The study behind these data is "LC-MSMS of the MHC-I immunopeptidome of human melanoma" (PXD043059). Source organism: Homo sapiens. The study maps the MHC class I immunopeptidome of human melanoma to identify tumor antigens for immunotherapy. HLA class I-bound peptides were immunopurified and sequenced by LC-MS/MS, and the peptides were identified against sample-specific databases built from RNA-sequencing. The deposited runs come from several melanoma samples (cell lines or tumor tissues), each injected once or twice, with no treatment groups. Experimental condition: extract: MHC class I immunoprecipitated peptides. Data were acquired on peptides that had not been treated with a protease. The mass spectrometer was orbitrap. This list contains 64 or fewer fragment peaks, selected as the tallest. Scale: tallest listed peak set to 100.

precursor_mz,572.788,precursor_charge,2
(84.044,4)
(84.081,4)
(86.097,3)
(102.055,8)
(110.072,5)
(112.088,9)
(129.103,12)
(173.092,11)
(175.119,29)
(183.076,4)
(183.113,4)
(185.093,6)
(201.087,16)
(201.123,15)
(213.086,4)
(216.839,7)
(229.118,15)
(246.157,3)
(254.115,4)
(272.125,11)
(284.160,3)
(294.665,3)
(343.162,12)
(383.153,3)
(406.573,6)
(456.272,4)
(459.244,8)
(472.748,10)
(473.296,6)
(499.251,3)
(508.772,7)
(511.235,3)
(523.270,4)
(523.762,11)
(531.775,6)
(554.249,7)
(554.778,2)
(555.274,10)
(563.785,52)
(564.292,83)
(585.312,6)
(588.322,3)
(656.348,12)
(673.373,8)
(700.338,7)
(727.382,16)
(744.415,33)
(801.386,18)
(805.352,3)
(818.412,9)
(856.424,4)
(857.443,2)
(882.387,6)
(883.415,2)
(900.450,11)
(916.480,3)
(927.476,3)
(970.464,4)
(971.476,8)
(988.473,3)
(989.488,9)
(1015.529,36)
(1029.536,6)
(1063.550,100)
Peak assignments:
  84.044 Imm-E-H2O
  102.055 a1
  112.088 Imm-R-NH3
  173.092 a2
  175.119 y1
  183.076 b2-H2O
  201.087 b2
  246.157 y2
  254.115 b3-H2O
  272.125 b3
  343.162 int AAEA
  383.153 b4-H2O
  456.272 y4-NH3
  472.748 y9(2+)
  473.296 y4
  563.785 precursor-H2O(2+)
  585.312 y5-NH3
  656.348 y6-NH3
  673.373 y6
  727.382 y7-NH3
  744.415 y7
  856.424 y8-NH3
  927.476 y9-NH3
  970.464 b10
  1015.529 y10
Likeliest peptide: EAAEAAEARAR
Assignment confidence: 99%
Modified residues: none; Share of listed intensity explained: 42%; Cleavages seen: 8 of 10; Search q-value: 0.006; Source protein: Calcipressin-1 (RCAN1, P53805); Location: 15-25; Observed mass: 1143.561 Da; Stretches of unproven order: A6-E7, A8-R9